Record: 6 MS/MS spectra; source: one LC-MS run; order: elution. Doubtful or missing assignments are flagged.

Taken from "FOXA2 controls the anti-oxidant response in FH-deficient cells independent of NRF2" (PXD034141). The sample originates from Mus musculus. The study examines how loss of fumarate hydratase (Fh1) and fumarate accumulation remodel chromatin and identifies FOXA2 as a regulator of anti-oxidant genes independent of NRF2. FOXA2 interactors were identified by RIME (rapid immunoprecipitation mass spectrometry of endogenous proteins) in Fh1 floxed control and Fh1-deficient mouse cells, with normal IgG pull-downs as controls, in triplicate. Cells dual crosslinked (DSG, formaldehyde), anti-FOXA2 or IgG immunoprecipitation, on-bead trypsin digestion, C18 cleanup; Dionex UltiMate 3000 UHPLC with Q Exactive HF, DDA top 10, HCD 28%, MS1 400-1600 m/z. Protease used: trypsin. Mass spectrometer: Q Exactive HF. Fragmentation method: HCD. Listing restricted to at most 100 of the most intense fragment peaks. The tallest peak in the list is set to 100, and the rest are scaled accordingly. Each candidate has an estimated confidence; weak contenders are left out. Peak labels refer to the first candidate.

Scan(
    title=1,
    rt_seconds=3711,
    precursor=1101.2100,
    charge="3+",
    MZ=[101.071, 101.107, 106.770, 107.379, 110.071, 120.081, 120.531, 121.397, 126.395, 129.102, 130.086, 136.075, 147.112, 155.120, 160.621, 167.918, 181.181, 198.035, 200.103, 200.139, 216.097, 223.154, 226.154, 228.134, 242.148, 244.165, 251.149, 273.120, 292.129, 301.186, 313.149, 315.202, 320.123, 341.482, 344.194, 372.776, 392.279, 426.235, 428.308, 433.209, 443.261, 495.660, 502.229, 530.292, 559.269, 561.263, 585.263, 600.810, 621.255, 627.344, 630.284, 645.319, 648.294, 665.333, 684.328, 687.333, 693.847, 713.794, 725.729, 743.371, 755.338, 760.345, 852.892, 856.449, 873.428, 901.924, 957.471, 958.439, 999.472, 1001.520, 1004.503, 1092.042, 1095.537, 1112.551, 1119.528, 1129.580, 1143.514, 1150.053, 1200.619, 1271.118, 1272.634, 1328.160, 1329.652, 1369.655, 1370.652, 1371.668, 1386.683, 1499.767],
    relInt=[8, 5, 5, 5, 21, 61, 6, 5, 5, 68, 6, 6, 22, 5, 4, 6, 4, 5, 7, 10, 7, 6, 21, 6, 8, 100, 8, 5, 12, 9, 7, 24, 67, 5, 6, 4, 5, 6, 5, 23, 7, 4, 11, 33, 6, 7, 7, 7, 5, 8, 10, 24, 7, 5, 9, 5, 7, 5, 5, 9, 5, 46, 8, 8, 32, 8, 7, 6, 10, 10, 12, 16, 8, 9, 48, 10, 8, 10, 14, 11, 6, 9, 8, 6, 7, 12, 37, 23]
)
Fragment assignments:
- y1, 147.11
- y2, 244.17
- y3, 315.20
- y4, 443.26
- y5, 530.29
- y6, 645.32
- y7, 760.35
- y8, 873.43
- y9, 1001.52
- y10, 1129.58
- y11, 1200.62
- y11^2, 600.81
- y12, 1329.65
- y12^2, 665.33
- y13, 1386.68
- y13^2, 693.85
- y14, 1499.77
- y21^2, 1092.04
- y24^2, 1271.12
- b3, 320.12
- b4, 433.21
- b5, 561.26
- b6, 648.29
- b9, 1004.50
- b10, 1119.53
- b17^2, 901.92
- y1-H2O, 129.10
- y1-NH3, 130.09
- y2-H2O, 226.15
- y4-NH3, 426.24
- y10-NH3, 1112.55
- y13-NH3, 1369.66
- b6-H2O, 630.28
- b7-H2O, 743.37
- a3, 292.13
- prec-NH3^3, 1095.54
- internal AQ, 200.10
- internal QS, 216.10
- internal IQ, 242.15
- internal SAN, 273.12
- internal PSQ, 313.15
- internal PSQSAN, 585.26
- immonium Q, 101.07
- immonium K, 101.11
- immonium F, 120.08
- y13-NH3 iso1, 1370.65
Sequences that fit:
1) N[+0.9840]GFIQSLKDDPSQSANVLGEAQKLN[+0.9840]DSQAPK, 98%
Modified residues: deamidation on N1 and deamidation on N25; Precursor error: -0.9 ppm; Bond coverage: 21 of 30; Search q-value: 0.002

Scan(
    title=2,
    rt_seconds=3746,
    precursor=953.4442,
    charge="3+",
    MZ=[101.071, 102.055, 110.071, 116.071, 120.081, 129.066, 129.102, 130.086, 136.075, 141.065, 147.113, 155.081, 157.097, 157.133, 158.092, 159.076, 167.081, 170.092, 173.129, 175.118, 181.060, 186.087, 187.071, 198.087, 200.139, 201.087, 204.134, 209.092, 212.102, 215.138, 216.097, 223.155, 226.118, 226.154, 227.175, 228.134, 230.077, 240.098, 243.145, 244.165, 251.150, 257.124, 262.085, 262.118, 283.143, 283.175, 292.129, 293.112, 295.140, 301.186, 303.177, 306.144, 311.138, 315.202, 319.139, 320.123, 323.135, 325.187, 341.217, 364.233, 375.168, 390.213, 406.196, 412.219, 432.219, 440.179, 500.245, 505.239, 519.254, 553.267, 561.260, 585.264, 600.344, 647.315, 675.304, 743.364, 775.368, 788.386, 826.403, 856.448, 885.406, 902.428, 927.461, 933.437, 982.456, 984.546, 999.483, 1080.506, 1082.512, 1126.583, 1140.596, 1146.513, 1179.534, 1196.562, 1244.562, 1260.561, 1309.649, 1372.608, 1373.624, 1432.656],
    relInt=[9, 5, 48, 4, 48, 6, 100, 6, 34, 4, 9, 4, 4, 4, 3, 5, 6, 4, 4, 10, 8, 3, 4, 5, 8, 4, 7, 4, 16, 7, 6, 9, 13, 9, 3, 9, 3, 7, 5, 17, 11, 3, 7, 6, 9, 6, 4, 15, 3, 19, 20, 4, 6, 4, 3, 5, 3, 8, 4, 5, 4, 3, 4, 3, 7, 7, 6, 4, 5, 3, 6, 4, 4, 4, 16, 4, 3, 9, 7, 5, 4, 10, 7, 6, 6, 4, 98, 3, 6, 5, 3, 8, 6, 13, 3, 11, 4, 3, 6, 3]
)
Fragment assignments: nothing assigned
Sequences that fit: unknown

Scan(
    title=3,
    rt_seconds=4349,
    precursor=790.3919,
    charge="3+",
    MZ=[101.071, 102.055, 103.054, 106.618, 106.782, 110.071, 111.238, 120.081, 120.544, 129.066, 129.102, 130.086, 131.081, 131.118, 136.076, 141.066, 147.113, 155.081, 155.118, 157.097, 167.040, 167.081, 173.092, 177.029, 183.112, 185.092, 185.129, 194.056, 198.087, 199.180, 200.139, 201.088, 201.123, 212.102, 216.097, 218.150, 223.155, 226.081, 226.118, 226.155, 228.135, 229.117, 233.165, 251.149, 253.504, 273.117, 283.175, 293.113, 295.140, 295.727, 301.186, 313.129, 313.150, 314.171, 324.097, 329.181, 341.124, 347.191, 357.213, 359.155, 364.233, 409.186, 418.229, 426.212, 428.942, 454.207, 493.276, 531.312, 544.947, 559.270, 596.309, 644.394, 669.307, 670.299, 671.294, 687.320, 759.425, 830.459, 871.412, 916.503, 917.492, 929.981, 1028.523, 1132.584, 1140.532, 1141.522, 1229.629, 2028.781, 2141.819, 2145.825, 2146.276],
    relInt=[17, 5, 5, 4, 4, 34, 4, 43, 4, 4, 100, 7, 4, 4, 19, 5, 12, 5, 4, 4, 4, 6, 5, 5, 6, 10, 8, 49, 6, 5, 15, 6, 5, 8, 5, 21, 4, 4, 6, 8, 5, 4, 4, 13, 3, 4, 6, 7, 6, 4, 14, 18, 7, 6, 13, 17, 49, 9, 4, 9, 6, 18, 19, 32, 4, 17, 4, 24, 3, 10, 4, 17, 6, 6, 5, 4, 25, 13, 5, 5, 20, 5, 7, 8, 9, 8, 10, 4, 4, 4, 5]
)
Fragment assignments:
- y1, 147.11
- y2, 218.15
- y3, 347.19
- y4, 418.23
- y5, 531.31
- y6, 644.39
- y7^2, 357.21
- y10^2, 596.31
- b6, 687.32
- b8, 871.41
- y1-H2O, 129.10
- y1-NH3, 130.09
- y2-H2O, 200.14
- y2-NH3, 201.12
- y3-H2O, 329.18
- b2-H2O, 185.09
- b6-NH3, 670.30
- internal IAE, 314.17
- immonium Q, 101.07
- immonium E, 102.06
- immonium H, 110.07
- immonium Y, 136.08
Sequences that fit:
1) TTLQQDPSAHVYWES[-18.0106]LIAEAK, 65%
2) TTLQQDPSAHVYWE[-18.0106]SLIAEAK, 10%
3) something unlisted, 25%
The doubt is over which residue is modified.

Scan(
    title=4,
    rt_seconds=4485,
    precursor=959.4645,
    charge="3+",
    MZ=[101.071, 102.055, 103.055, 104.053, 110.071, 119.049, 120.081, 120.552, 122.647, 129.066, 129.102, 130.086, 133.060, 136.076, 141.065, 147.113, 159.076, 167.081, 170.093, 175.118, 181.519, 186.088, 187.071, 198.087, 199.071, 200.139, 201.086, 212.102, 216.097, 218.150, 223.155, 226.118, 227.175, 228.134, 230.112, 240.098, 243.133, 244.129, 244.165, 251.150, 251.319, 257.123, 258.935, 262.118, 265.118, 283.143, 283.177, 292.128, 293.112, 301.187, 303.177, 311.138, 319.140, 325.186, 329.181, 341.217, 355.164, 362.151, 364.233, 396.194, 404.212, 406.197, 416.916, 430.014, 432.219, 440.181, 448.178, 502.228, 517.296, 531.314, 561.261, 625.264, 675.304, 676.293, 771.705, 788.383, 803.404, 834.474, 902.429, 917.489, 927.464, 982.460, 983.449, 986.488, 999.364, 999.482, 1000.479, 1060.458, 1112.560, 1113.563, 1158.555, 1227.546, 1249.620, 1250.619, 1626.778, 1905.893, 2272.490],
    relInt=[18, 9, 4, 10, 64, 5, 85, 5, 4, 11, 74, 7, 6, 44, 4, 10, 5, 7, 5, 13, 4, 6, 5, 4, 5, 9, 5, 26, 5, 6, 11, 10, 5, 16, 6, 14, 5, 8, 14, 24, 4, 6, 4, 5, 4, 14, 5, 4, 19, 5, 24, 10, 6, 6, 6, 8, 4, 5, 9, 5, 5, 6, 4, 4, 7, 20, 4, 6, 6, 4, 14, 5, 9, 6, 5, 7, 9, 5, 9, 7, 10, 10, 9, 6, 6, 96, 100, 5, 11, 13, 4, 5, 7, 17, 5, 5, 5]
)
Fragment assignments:
- y1, 175.12
- y2, 303.18
- y3, 432.22
- y4, 561.26
- y5, 675.30
- y6, 788.38
- y8, 1000.48
- y9, 1113.56
- y10, 1250.62
- y13^2, 803.40
- b2, 262.12
- b13, 1626.78
- b19^2, 1158.56
- y8-H2O, 982.46
- y8-NH3, 983.45
- b4-NH3, 502.23
- internal ILH, 364.23
- internal YEI, 406.20
- internal FYE, 440.18
- immonium Q, 101.07
- immonium E, 102.06
- immonium H, 110.07
- immonium F, 120.08
- immonium Y, 136.08
Sequences that fit:
1) FNKEQQN[+0.9840]AFYEILHLPN[+0.9840]LNEEQR, 35%
2) FNKEQQ[+0.9840]NAFYEILHLPN[+0.9840]LNEEQR, 15%
3) FNKEQ[+0.9840]QNAFYEILHLPN[+0.9840]LNEEQR, 15%
4) FN[+0.9840]KEQQNAFYEILHLPN[+0.9840]LNEEQR, 10%
5) something unlisted, 25%
The doubt is over which residue is modified.

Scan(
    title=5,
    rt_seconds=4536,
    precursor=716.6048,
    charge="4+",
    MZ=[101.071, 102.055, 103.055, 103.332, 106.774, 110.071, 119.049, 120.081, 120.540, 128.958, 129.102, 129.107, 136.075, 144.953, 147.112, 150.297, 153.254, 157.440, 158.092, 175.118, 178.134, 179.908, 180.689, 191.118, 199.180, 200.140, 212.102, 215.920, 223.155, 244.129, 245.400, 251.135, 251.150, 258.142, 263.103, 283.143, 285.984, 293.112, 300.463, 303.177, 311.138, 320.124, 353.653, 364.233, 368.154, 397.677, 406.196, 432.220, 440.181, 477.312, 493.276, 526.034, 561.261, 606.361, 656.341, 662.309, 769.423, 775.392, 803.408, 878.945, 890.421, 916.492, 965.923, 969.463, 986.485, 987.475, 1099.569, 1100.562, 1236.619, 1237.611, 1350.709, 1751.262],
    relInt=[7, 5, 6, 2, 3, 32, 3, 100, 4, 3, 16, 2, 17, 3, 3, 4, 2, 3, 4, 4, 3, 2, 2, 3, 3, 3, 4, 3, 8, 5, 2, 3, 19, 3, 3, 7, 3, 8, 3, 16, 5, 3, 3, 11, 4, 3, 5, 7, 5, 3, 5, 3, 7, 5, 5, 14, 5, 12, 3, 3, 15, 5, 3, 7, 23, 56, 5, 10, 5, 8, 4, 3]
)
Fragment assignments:
- y1, 175.12
- y2, 303.18
- y3, 432.22
- y4, 561.26
- y5, 662.31
- y6, 775.39
- y7, 890.42
- y8, 987.48
- y9, 1100.56
- y10, 1237.61
- y11, 1350.71
- b2, 263.10
- y1-NH3, 158.09
- y8-H2O, 969.46
- internal LH-CO, 223.16
- internal N[+0.9840]K, 244.13
- internal LH, 251.15
- internal KE, 258.14
- internal FY-CO, 283.14
- internal YE, 293.11
- internal FY, 311.14
- internal ILH, 364.23
- internal YEI, 406.20
- internal FYE, 440.18
- internal EILH, 493.28
- immonium Q, 101.07
- immonium E, 102.06
- immonium H, 110.07
- immonium F, 120.08
- immonium Y, 136.08
Sequences that fit:
1) FN[+0.9840]KEQQNAFYEILHLPN[+0.9840]LTEEQR, 60%
2) FNKEQQNAFYEILHLPN[+0.9840]LTEEQR as its M+1 isotope, 30%
3) FNKEQQN[+0.9840]AFYEILHLPN[+0.9840]LTEEQR, 5%

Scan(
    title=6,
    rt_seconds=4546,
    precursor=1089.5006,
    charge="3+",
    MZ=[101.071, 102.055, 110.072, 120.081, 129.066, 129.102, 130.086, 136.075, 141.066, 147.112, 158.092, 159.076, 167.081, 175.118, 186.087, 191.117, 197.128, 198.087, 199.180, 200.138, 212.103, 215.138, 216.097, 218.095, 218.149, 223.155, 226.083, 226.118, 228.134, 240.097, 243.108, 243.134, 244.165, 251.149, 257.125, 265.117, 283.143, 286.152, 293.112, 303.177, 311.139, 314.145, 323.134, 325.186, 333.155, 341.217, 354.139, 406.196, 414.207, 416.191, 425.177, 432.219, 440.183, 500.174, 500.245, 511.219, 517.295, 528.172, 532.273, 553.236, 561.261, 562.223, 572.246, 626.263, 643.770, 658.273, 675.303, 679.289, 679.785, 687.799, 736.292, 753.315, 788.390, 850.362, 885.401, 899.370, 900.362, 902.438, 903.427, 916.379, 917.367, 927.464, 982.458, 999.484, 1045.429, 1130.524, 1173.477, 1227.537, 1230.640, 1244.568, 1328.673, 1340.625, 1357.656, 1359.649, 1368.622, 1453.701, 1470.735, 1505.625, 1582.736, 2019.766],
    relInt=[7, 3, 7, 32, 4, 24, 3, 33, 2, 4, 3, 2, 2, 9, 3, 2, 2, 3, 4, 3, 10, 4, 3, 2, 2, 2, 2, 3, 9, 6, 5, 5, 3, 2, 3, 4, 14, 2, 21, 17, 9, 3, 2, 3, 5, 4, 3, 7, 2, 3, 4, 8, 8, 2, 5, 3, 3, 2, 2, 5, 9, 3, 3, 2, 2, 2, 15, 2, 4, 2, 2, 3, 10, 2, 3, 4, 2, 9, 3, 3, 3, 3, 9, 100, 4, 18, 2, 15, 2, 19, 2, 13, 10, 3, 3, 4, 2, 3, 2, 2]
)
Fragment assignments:
- y1, 175.12
- y2, 303.18
- y3, 432.22
- y4, 561.26
- y5, 675.30
- y6, 788.39
- y7, 902.44
- y8, 999.48
- y8^2, 500.25
- y9, 1130.52
- y10, 1244.57
- y11, 1357.66
- y12, 1470.74
- b5, 562.22
- b8, 916.38
- b11^2, 643.77
- b12^2, 679.29
- y1-NH3, 158.09
- y2-NH3, 286.15
- y3-H2O, 414.21
- y5-NH3, 658.27
- y7-NH3, 885.40
- y8-NH3, 982.46
- y10-NH3, 1227.54
- y11-NH3, 1340.63
- y12-NH3, 1453.70
- y13-NH3, 1582.74
- a2, 159.08
- internal NA, 186.09
- internal LN-CO, 200.14
- internal PN, 212.10
- internal EI-CO, 215.14
- internal N[-17.0265]K, 226.12
- internal LN, 228.13
- internal QN, 243.11
- internal EI, 243.13
- internal QQ, 257.13
- internal YE-CO, 265.12
- internal FY-CO, 283.14
- internal YE, 293.11
- internal FY, 311.14
- internal QNA, 314.15
- internal PNL, 325.19
- internal NAF, 333.16
- internal ILN, 341.22
- internal YEI, 406.20
- internal FYE, 440.18
- internal AFYE, 511.22
- immonium Q, 101.07
- immonium E, 102.06
- immonium F, 120.08
- immonium Y, 136.08
Sequences that fit:
1) ADNNFN[-17.0265]KEQQNAFYEILNMPNLNEEQR, 15%
2) ADNN[-17.0265]FNKEQQNAFYEILNMPNLNEEQR, 10%
3) ADN[-17.0265]NFNKEQQNAFYEILNMPNLNEEQR, 5%
4) something unlisted, 70%
The doubt is over which residue is modified.